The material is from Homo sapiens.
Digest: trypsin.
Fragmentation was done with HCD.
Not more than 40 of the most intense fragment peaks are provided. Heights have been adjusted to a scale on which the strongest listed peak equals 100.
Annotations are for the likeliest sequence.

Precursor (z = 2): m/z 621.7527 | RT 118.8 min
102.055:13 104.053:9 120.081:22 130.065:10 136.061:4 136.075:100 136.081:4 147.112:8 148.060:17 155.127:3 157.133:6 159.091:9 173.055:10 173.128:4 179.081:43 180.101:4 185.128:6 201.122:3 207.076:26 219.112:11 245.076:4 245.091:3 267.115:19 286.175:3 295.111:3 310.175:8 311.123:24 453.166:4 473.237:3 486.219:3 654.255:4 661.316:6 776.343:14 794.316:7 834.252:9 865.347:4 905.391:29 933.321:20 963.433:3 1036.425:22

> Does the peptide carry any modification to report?
Yes, modified as follows: carbamylation on the N-terminus.

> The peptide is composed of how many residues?
Peptide length = 9 residues.

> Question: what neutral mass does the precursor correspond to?
Multiplying (m/z − 1.00728) by 2 gives a neutral mass of 1241.491 Da.

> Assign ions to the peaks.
[(147.112, "y1"), (310.175, "y2"), (473.237, "y3"), (661.316, "y5"), (776.343, "y6"), (905.391, "y7"), (1036.425, "y8"), (207.076, "b1"), (933.321, "b7"), (179.081, "a1"), (245.076, "int ED"), (102.055, "Imm-E"), (104.053, "Imm-M"), (136.075, "Imm-Y")]

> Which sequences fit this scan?
(carb)-YMEDSTYYK
Estimated probability: 99%

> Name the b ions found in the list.
b1 and b7.

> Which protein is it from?
Focal adhesion kinase 1 (PTK2, Q05397), residues 570 to 578.

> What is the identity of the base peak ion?
m/z 136.075 is due to Imm-Y, that is, the immonium ion of tyrosine.

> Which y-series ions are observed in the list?
y1, y2, y3, y5, y6, y7 and y8.